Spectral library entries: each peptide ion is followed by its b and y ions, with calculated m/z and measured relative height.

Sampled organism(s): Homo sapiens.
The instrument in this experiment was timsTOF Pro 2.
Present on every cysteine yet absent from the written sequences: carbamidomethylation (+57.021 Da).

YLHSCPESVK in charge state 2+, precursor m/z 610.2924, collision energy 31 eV
Mz 246.181 y 937 ann y2
Mz 333.213 y 718 ann y3
Mz 414.214 y 656 ann b3
Mz 501.246 y 640 ann b4
Mz 559.309 y 640 ann y5
Mz 661.276 y 999 ann b5
Mz 719.339 y 593 ann y6
Mz 758.329 y 172 ann b6
Mz 806.371 y 765 ann y7
Mz 887.372 y 156 ann b7
Mz 943.430 y 859 ann y8
Mz 974.404 y 187 ann b8
Mz 1056.514 y 796 ann y9

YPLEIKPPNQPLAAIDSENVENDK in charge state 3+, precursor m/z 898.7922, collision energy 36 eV
Mz 374.207 y 346 ann b3
Mz 376.183 y 320 ann y3
Mz 503.250 y 160 ann b4
Mz 505.225 y 333 ann y4
Mz 526.792 y 133 ann b9^2+
Mz 581.765 y 799 ann y10^2+
Mz 590.822 y 426 ann b10^2+
Mz 604.294 y 146 ann y5
Mz 616.334 y 693 ann b5
Mz 639.348 y 586 ann b11^2+
Mz 695.890 y 773 ann b12^2+
Mz 718.337 y 400 ann y6
Mz 731.409 y 480 ann b13^2+
Mz 744.429 y 133 ann b6
Mz 757.870 y 999 ann y14^2+
Mz 766.927 y 946 ann b14^2+
Mz 823.469 y 613 ann b15^2+
Mz 878.921 y 626 ann y16^2+
Mz 880.983 y 133 ann b16^2+
Mz 924.499 y 666 ann b17^2+
Mz 934.411 y 453 ann y8
Mz 975.974 y 480 ann y18^2+
Mz 989.020 y 493 ann b18^2+
Mz 1040.021 y 133 ann y19^2+
Mz 1049.438 y 280 ann y9
Mz 1096.563 y 693 ann y20^2+
Mz 1161.085 y 346 ann y21^2+
Mz 1217.627 y 133 ann y22^2+
Mz 1233.559 y 453 ann y11

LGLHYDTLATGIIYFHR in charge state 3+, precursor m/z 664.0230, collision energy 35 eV
Mz 284.197 y 262 ann b3
Mz 312.178 y 557 ann y2
Mz 368.200 y 237 ann y5^2+
Mz 400.701 y 352 ann b7^2+
Mz 421.256 y 213 ann b4
Mz 424.742 y 319 ann y6^2+
Mz 457.243 y 295 ann b8^2+
Mz 459.246 y 770 ann y3
Mz 492.761 y 442 ann b9^2+
Mz 503.777 y 295 ann y8^2+
Mz 539.296 y 295 ann y9^2+
Mz 543.285 y 434 ann b10^2+
Mz 571.796 y 336 ann b11^2+
Mz 584.319 y 459 ann b5
Mz 622.310 y 999 ann y4
Mz 699.346 y 205 ann b6
Mz 703.875 y 319 ann y12^2+
Mz 735.394 y 958 ann y5
Mz 800.394 y 745 ann b7
Mz 848.478 y 188 ann y6
Mz 905.499 y 426 ann y7
Mz 913.478 y 287 ann b8
Mz 984.515 y 197 ann b9
Mz 1006.547 y 401 ann y8
Mz 1142.584 y 524 ann b11

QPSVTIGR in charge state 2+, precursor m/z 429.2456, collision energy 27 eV
Mz 232.140 y 257 ann y2
Mz 345.224 y 323 ann y3
Mz 446.272 y 999 ann y4
Mz 545.341 y 658 ann y5
Mz 632.373 y 473 ann y6
Mz 683.372 y 269 ann b7
Mz 729.425 y 84 ann y7

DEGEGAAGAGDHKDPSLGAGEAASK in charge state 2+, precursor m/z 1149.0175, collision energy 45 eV
Mz 234.145 y 891 ann y2
Mz 302.098 y 661 ann b3
Mz 376.219 y 999 ann y4
Mz 431.141 y 722 ann b4
Mz 505.262 y 154 ann y5
Mz 630.237 y 154 ann b7
Mz 690.342 y 154 ann y8
Mz 758.295 y 323 ann b9
Mz 987.511 y 446 ann y11
Mz 1310.524 y 461 ann b14

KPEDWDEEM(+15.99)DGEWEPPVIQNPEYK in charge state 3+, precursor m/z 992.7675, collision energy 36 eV
Mz 536.271 y 122 ann y4
Mz 592.819 y 611 ann y10^2+
Mz 750.380 y 999 ann y12^2+
Mz 778.373 y 455 ann y6
Mz 832.315 y 311 ann b13^2+
Mz 891.457 y 522 ann y7
Mz 896.836 y 699 ann b14^2+
Mz 1038.965 y 611 ann y17^2+
Mz 1043.423 y 400 ann b17^2+

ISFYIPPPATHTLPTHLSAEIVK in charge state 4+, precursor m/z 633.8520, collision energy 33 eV
Mz 246.181 y 357 ann y2
Mz 348.192 y 401 ann b3
Mz 448.764 y 196 ann y8^2+
Mz 488.308 y 232 ann y4
Mz 499.287 y 589 ann y9^2+
Mz 511.255 y 535 ann b4
Mz 547.814 y 571 ann y10^2+
Mz 559.345 y 232 ann y5
Mz 604.356 y 428 ann y11^2+
Mz 624.339 y 419 ann b5
Mz 646.377 y 241 ann y6
Mz 723.409 y 473 ann y13^2+
Mz 759.461 y 357 ann y7
Mz 809.452 y 366 ann y15^2+
Mz 857.978 y 518 ann y16^2+
Mz 896.520 y 294 ann y8
Mz 906.504 y 999 ann y17^2+
Mz 955.031 y 348 ann y18^2+
Mz 1094.620 y 89 ann y10

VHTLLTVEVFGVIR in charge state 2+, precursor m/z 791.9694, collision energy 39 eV
Mz 237.135 y 756 ann b2
Mz 288.203 y 203 ann y2
Mz 338.182 y 770 ann b3
Mz 444.293 y 675 ann y4
Mz 451.266 y 500 ann b4
Mz 564.350 y 270 ann b5
Mz 591.361 y 864 ann y5
Mz 665.398 y 203 ann b6
Mz 690.430 y 594 ann y6
Mz 764.466 y 149 ann b7
Mz 819.472 y 310 ann y7
Mz 893.509 y 351 ann b8
Mz 918.541 y 999 ann y8
Mz 992.578 y 324 ann b9
Mz 1019.588 y 297 ann y9
Mz 1245.757 y 135 ann y11
Mz 1346.804 y 135 ann y12